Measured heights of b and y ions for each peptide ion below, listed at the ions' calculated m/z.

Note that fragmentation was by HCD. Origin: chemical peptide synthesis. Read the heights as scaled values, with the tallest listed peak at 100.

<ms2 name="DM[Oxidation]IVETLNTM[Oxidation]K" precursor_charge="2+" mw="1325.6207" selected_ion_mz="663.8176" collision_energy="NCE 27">
<mz_array>147.11 263.07 294.15 376.15 395.20 475.22 509.24 532.79 604.26 622.32 705.31 723.37 818.40 852.41 951.48 1064.57</mz_array>
<intensity_array>2 100 4 56 6 18 13 2 4 9 2 23 1 62 62 36</intensity_array>
<label>"y1" "b2" "y2" "b3" "y3" "b4" "y4" "y9++" "b5" "y5" "b6" "y6" "b7" "y7" "y8" "y9"</label>
</ms2>

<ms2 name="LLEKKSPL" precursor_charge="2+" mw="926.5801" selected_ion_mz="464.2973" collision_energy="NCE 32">
<mz_array>132.10 227.18 229.15 286.69 316.19 350.22 351.21 356.22 398.75 407.76 444.28 484.31 572.38 612.41 699.44 701.42 796.49 814.50</mz_array>
<intensity_array>3 41 65 2 20 3 13 6 10 100 24 3 39 9 19 75 3 23</intensity_array>
<label>"y1" "b2" "y2" "y5++" "y3" "b6++" "y6++" "b3" "b7++" "y7++" "y4" "b4" "y5" "b5" "b6" "y6" "b7" "y7"</label>
</ms2>

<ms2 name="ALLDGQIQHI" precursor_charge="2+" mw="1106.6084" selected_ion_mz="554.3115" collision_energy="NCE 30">
<mz_array>132.10 185.13 269.16 298.21 397.22 413.24 462.25 510.30 518.79 638.36 695.38 810.41 923.49</mz_array>
<intensity_array>10 89 36 12 15 5 17 16 4 5 58 100 87</intensity_array>
<label>"y1" "b2" "y2" "b3" "y3" "b4" "y8++" "y4" "y9++" "y5" "y6" "y7" "y8"</label>
</ms2>

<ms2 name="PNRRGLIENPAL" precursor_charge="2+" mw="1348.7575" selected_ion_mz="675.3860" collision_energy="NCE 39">
<mz_array>132.10 203.14 212.10 300.19 347.71 368.20 404.25 414.23 468.77 524.31 525.79 569.84 574.32 609.84 626.86 694.41 807.49 936.54 982.57 1050.58</mz_array>
<intensity_array>9 18 24 79 18 9 12 9 100 9 100 9 74 26 6 6 6 18 6 15</intensity_array>
<label>"y1" "y2" "b2" "y3" "b6++" "b3" "b7++" "y4" "b8++" "b4" "b9++" "y10++" "b10++" "b11++" "y11++" "b6" "b7" "b8" "y9" "b9"</label>
</ms2>

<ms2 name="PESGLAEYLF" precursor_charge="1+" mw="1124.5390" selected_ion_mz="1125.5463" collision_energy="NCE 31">
<mz_array>227.10 314.13 371.16 484.24 555.28 684.32 847.38</mz_array>
<intensity_array>62 51 47 78 79 100 73</intensity_array>
<label>"b2" "b3" "b4" "b5" "b6" "b7" "b8"</label>
</ms2>

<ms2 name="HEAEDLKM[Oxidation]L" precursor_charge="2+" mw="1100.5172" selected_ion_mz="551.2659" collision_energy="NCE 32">
<mz_array>132.10 267.11 279.14 338.15 407.23 412.20 467.19 485.72 520.32 582.22 635.34 695.30 764.39 823.39 835.42 964.47</mz_array>
<intensity_array>3 100 78 17 22 3 19 24 15 94 6 91 4 89 17 10</intensity_array>
<label>"y1" "b2" "y2" "b3" "y3" "b7++" "b4" "b8++" "y4" "b5" "y5" "b6" "y6" "b7" "y7" "y8"</label>
</ms2>

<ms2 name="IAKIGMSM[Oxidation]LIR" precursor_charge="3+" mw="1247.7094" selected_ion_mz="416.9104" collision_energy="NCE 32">
<mz_array>175.12 185.13 274.66 288.20 313.22 318.18 401.29 426.31 468.75 483.33 532.80 548.32 568.32 614.37 635.35 701.40 766.40 823.42 848.44 936.50</mz_array>
<intensity_array>59 19 1 40 39 4 80 7 4 4 29 17 20 4 37 4 13 100 3 69</intensity_array>
<label>"y1" "b2" "y4++" "y2" "b3" "y5++" "y3" "b4" "y8++" "b5" "y9++" "y4" "y10++" "b6" "y5" "b7" "y6" "y7" "b8" "y8"</label>
</ms2>

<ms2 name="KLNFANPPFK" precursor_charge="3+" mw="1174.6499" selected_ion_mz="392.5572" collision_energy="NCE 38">
<mz_array>147.11 196.12 242.19 244.65 294.18 337.19 356.23 391.23 488.29 503.30 524.28 574.33 602.33 688.38</mz_array>
<intensity_array>50 2 9 16 61 2 35 100 100 37 1 12 4 3</intensity_array>
<label>"y1" "y3++" "b2" "y4++" "y2" "y6++" "b3" "y3" "y4" "b4" "y9++" "b5" "y5" "b6"</label>
</ms2>

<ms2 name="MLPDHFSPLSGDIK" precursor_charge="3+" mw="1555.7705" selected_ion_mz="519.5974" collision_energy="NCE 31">
<mz_array>147.11 245.13 260.20 365.21 432.25 519.28 550.79 608.30 632.36 656.83 713.37 729.41 816.45 828.37 963.51 1100.57 1215.60</mz_array>
<intensity_array>16 22 37 6 5 23 46 13 7 100 17 34 38 4 30 4 2</intensity_array>
<label>"y1" "b2" "y2" "y7++" "y4" "y5" "y10++" "y11++" "y6" "y12++" "y13++" "y7" "y8" "b7" "y9" "y10" "y11"</label>
</ms2>

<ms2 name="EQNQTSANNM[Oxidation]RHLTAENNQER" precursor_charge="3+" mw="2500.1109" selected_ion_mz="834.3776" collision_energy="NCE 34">
<mz_array>175.12 258.11 304.16 372.15 432.22 546.26 601.26 606.29 660.31 684.34 714.31 757.86 789.35 814.88 860.39 871.90 907.42 950.94 961.43 978.43 1001.46 1065.49 1074.52 1122.51 1211.58</mz_array>
<intensity_array>40 40 5 14 5 8 4 4 31 20 4 4 20 10 44 15 24 52 100 4 58 22 35 26 21</intensity_array>
<label>"y1" "b2" "y2" "b3" "y3" "y4" "b5" "y10++" "y5" "y11++" "b12++" "y12++" "y6" "y13++" "y7" "y14++" "y15++" "y16++" "y8" "b17++" "y17++" "y18++" "y9" "y19++" "y10"</label>
</ms2>

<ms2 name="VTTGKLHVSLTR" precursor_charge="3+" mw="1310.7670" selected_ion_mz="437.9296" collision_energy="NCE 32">
<mz_array>175.12 201.12 276.17 288.18 302.17 356.71 369.22 389.25 413.25 476.28 477.30 487.29 505.81 556.33 575.35 600.37 606.86 712.41 737.43 825.49 836.50 953.59 1010.61</mz_array>
<intensity_array>14 19 6 2 2 26 2 10 14 74 27 1 46 72 68 2 63 100 6 53 1 3 9</intensity_array>
<label>"y1" "b2" "y2" "y5++" "b3" "y6++" "b7++" "y3" "y7++" "y4" "y8++" "b5" "y9++" "y10++" "y5" "b6" "y11++" "y6" "b7" "y7" "b8" "y8" "y9"</label>
</ms2>